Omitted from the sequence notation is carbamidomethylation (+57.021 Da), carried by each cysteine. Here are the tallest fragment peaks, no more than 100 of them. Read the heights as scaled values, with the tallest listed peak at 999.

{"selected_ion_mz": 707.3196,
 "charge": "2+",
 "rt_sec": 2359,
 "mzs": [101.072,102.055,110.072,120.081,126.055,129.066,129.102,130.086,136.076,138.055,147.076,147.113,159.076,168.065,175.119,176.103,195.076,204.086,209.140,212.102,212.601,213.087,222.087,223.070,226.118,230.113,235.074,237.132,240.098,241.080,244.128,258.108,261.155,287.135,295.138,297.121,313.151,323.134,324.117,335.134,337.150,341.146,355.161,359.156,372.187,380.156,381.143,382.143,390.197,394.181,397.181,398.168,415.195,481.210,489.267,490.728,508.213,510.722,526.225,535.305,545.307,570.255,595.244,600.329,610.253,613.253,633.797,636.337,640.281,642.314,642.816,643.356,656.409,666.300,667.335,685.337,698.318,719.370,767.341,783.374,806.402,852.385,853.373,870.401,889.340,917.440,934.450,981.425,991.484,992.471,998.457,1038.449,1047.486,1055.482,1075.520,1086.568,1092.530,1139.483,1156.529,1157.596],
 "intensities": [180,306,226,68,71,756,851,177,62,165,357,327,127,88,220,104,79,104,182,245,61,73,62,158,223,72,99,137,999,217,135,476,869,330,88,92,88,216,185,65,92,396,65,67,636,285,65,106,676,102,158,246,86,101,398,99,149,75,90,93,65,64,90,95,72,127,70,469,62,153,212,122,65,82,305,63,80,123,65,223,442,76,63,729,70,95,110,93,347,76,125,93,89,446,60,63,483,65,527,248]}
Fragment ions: y1 (147.113), y2 (261.155), y3 (390.197), y4 (489.267), y5 (636.337), y6 (783.374), y7 (870.401), y8 (998.457), y9 (1055.482), y10 (1156.529), b2 (258.108), b3 (359.156), y1-H2O (129.102), y1-NH3 (130.086), y2-NH3 (244.128), y3-H2O (372.187), y6-CH4SO (719.370), y7-CH4SO (806.402), y7-H2O (852.385), y7-NH3 (853.373), y8-NH3 (981.425), y8-H2O++ (490.728), y9-CH4SO (991.484), y9-NH3 (1038.449), y10-CH4SO (1092.530), y10-NH3++ (570.255), y11-H2O++ (633.797), b2-H2O (240.098), b2-NH3 (241.080), b3-H2O (341.146), b4-H2O (398.168), b5-H2O (526.225), b6-H2O (613.253), a1 (102.055), a2 (230.113), precursor-H2O++ (698.318), int(TG) (159.076), int(SM[Oxidation]) (235.074), int(QTG) (287.135), int(SM[Oxidation]F) (382.143), int(M[Oxidation]FV) (394.181), int(QTGQ) (415.195), int(SM[Oxidation]FV) (481.210), Imm-Q (101.072), Imm-F (120.081)
Peptide call: EQTGQSM[Oxidation]FVENK (99%)
Matched intensity: 63%
Bond coverage: 10 of 11
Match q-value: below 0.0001
From protein: G-protein coupled receptor family C group 5 member C (Gprc5c, Q8K3J9)
Protein positions: 329-340
Neutral mass: 1412.625 Da

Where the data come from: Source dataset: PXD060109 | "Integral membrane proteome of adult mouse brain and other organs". Sample species: Mus musculus. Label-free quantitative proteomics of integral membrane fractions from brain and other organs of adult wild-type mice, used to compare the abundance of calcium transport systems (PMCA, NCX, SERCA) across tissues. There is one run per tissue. Experimental condition: genotype: wild type; material: kidney; extract: integral membrane fraction (carbonate-extracted); time: adult. Protease used: trypsin.